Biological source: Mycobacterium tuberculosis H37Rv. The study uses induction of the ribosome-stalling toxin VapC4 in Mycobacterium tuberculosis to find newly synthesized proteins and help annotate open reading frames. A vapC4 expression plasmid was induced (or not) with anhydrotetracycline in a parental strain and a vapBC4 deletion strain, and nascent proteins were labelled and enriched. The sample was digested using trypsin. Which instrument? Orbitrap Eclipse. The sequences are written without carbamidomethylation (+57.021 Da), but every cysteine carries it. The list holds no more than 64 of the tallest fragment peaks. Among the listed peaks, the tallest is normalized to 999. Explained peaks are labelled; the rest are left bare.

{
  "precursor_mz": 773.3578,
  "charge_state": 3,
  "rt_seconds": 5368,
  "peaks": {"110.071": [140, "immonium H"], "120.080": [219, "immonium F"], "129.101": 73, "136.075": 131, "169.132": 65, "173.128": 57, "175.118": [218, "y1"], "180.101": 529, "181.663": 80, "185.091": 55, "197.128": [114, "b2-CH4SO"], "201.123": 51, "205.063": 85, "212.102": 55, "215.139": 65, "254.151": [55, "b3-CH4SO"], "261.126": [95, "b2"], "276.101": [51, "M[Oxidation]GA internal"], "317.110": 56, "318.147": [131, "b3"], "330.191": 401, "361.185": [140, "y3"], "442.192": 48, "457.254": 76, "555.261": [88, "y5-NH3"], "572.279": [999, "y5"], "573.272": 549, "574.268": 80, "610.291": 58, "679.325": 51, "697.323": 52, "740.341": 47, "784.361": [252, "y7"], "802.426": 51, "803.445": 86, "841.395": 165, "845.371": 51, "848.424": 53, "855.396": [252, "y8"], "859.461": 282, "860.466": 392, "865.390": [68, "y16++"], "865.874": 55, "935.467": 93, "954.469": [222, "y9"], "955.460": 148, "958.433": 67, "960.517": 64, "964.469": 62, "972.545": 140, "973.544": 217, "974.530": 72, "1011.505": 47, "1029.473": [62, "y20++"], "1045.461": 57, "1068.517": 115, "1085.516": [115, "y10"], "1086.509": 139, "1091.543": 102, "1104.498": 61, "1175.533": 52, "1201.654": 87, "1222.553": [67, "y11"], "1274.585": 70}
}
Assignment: IM[Oxidation]GASITSDGFHMVAPDPNGER, probability 0.99
Mods: oxidation on M2
Molecular formula: C97H152N28O34S2
Calculated monoisotopic mass: 2317.0467 Da
Bonds covered: 11 of 21
Source protein: 3-oxoacyl-[acyl-carrier-protein] synthase 2 (kasB, P9WQD7)
Residues: 265-286
Protein's organism: Mycobacterium tuberculosis
Neutral mass: 2317.052 Da
Order taken from the database: I1-M2, A4-I6, T7-F11, P16-D17, P18-N19, G20-E21